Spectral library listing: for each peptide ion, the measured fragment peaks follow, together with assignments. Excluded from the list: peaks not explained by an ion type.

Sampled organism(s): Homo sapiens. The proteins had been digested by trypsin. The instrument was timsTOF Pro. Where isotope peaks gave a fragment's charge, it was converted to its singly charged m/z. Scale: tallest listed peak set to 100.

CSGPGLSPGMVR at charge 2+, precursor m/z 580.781
268.164 2 internal PGL
355.197 5 internal PGLS
384.132 4 b5-H2O
402.143 5 b5
405.225 2 y3
452.250 1 internal PGLSP
487.232 8 a6
497.217 5 b6-H2O
515.228 9 b6
542.276 6 y5-NH3
559.302 73 y5
584.250 4 b7-H2O
602.259 3 b7
628.322 2 y6-H2O
629.309 4 y6-NH3
646.335 100 y6
759.419 23 y7
798.429 1 y8-H2O
816.439 43 y8
895.481 4 y9-H2O
913.491 49 y9
952.506 6 y10-H2O
970.514 18 y10
1039.526 1 y11-H2O
1057.545 1 y11
1160.560 10 precursor
ID confidence: confident, 99%